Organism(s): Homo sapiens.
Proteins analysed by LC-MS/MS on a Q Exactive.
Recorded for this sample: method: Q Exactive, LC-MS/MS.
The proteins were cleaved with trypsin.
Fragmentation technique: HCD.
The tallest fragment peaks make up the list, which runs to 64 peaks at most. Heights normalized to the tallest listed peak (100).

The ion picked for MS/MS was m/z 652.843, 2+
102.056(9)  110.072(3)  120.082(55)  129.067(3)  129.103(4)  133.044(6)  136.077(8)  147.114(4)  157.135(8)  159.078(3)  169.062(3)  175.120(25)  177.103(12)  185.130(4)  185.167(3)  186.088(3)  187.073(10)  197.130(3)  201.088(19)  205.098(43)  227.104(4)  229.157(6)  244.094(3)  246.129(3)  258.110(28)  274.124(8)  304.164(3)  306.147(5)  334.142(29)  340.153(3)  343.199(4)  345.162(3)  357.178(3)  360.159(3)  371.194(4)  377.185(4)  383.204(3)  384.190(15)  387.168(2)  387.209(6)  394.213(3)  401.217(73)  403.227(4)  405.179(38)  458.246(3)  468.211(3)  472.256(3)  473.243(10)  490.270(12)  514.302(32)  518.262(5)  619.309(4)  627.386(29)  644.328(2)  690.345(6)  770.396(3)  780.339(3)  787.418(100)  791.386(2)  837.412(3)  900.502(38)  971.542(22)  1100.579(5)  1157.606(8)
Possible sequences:
#1 FGQ[+0.9840]AIC[+57.0215]LLPER (confidence 99%)
PTMs: deamidation on Q3 and carbamidomethylation on C6; Calculated mass: 1303.6595 Da; Explained intensity: 88%; Measured neutral mass: 1303.671 Da; Residues the ladder does not order: none
Fragment assignments:
102.056(9)[immonium E]  110.072(3)[none]  120.082(55)[immonium F]  129.067(3)[none]  129.103(4)[none]  133.044(6)[immonium C(cam)]  136.077(8)[none]  147.114(4)[none]  157.135(8)[internal-AI-28]  159.078(3)[internal-GQ[+0.9840]-28]  169.062(3)[none]  175.120(25)[y1]  177.103(12)[a2]  185.130(4)[internal-AI]  185.167(3)[none]  186.088(3)[none]  187.073(10)[internal-GQ[+0.9840]]  197.130(3)[none]  201.088(19)[internal-Q[+0.9840]A]  205.098(43)[b2]  227.104(4)[internal-PE]  229.157(6)[none]  244.094(3)[none]  246.129(3)[internal-IC[+57.0215]-28]  258.110(28)[internal-GQ[+0.9840]A]  274.124(8)[internal-IC[+57.0215]]  304.164(3)[y2]  306.147(5)[a3]  334.142(29)[b3]  340.153(3)[none]  343.199(4)[none]  345.162(3)[internal-AIC[+57.0215]]  357.178(3)[none]  360.159(3)[none]  371.194(4)[internal-GQ[+0.9840]AI]  377.185(4)[a4]  383.204(3)[y3-18]  384.190(15)[y3-17]  387.168(2)[b4-18]  387.209(6)[internal-IC[+57.0215]L]  394.213(3)[y6^2]  401.217(73)[y3]  403.227(4)[none]  405.179(38)[b4]  458.246(3)[internal-AIC[+57.0215]L]  468.211(3)[none]  472.256(3)[none]  473.243(10)[none]  490.270(12)[a5]  514.302(32)[y4]  518.262(5)[b5]  619.309(4)[none]  627.386(29)[y5]  644.328(2)[precursor-17^2]  690.345(6)[none]  770.396(3)[y6-17]  780.339(3)[none]  787.418(100)[y6]  791.386(2)[b7]  837.412(3)[none]  900.502(38)[y7]  971.542(22)[y8]  1100.579(5)[y9]  1157.606(8)[y10]